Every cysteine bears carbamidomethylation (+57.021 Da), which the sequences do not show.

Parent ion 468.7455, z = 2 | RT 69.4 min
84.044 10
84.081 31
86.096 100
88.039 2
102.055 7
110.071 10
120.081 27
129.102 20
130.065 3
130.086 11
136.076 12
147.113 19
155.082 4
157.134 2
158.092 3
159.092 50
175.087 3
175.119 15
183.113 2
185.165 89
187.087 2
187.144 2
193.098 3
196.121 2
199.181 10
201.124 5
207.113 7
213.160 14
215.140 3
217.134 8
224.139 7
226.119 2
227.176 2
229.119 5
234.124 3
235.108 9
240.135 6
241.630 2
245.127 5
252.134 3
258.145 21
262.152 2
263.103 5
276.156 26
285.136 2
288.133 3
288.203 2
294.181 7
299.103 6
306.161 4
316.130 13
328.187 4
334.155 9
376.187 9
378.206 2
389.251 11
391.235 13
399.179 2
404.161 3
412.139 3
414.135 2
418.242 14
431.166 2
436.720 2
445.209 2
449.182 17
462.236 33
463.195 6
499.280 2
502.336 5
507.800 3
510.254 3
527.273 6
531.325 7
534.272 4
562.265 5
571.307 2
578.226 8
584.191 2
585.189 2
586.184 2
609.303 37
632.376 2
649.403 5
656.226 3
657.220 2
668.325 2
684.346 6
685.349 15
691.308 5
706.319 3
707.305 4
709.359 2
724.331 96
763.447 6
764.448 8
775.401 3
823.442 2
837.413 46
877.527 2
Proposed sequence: VLDFWEK
Confidence: 99%
Calculated monoisotopic mass: 935.4753 Da
Matched intensity: 72%
Cleavages seen: 6 of 6
Neutral mass: 935.476 Da
Marked peaks: 147.113 [y1]; 276.156 [y2]; 462.236 [y3]; 609.303 [y4]; 724.331 [y5]; 837.413 [y6]; 213.160 [b2]; 328.187 [b3]; 129.102 [y1-H2O]; 130.086 [y1-NH3]; 258.145 [y2-H2O]; 445.209 [y3-NH3]; 706.319 [y5-H2O]; 707.305 [y5-NH3]; 185.165 [a2]; 201.124 [internal-LD-CO]; 229.119 [internal-LD]; 235.108 [internal-DF-CO]; 263.103 [internal-DF]; 288.133 [internal-WE-CO]; 306.161 [internal-FW-CO]; 316.130 [internal-WE]; 334.155 [internal-FW]; 376.187 [internal-LDF]; 449.182 [internal-DFW]; 463.195 [internal-FWE]; 562.265 [internal-LDFW]; 578.226 [internal-DFWE]; 84.044 [E-H2O immonium]; 84.081 [K-NH3 immonium]; 86.096 [L/I immonium]; 88.039 [D immonium]; 102.055 [E immonium]; 120.081 [F immonium]; 159.092 [W immonium]

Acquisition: Sample organism: Lathyrus oleraceus. Conditions of this sample: material: chloroplast membrane fraction; extract: sucrose gradient membrane fraction, in-gel tryptic digest. The enzyme used for digestion was trypsin. Spectra were acquired on Orbitrap Eclipse.